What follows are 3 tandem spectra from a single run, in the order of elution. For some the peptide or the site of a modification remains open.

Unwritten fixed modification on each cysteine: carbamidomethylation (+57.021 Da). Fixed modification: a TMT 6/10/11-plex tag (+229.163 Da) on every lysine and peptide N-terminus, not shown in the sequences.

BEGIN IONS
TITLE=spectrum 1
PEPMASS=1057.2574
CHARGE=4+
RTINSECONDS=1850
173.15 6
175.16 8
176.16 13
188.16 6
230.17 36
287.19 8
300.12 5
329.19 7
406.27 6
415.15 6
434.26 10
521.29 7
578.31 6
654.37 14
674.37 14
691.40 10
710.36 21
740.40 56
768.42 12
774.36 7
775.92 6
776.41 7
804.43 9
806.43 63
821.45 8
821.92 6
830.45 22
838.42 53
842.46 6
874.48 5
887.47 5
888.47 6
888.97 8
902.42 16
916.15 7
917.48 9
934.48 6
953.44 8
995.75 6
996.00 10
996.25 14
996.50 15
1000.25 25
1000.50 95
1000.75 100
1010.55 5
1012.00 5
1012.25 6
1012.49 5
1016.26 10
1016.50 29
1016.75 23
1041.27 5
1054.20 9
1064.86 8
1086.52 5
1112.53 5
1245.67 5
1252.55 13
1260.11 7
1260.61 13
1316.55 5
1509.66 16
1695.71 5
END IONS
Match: unknown

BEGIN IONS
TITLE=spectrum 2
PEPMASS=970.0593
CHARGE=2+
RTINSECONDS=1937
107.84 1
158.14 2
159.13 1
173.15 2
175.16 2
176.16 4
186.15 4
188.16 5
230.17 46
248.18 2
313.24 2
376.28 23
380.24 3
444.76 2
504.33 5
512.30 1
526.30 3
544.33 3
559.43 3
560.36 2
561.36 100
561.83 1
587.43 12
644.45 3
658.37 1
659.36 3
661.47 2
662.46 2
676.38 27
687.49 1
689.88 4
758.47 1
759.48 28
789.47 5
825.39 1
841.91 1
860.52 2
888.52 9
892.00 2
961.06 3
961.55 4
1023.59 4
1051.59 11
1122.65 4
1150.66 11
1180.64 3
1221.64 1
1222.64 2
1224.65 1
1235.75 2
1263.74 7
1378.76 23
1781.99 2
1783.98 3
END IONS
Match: no reliable match

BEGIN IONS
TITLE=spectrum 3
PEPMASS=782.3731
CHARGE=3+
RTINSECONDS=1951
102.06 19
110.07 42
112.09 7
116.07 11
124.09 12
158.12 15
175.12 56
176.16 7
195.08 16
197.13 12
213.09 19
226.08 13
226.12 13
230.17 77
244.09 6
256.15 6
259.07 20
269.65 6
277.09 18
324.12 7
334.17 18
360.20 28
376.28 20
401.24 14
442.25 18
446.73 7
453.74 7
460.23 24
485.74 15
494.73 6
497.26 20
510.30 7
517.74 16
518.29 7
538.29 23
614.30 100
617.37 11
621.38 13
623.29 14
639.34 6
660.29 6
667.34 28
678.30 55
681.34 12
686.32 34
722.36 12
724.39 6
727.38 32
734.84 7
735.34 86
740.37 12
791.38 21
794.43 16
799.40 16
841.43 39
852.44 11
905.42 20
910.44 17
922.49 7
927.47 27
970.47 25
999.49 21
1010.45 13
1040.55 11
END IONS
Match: unidentified

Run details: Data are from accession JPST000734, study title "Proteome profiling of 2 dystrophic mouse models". The material is from Mus musculus. Experimental condition: strain: C57BL/6 background; material: tibialis anterior muscle; health: mixed: healthy and Duchenne muscular dystrophy models; time: 16 weeks of age; multiplexed genotypes: wild type, mdx, mdx52 (3 mice each); fraction: IEF fraction 43. Enzyme: trypsin. Acquisition details: instrument Q Exactive, fragmentation HCD.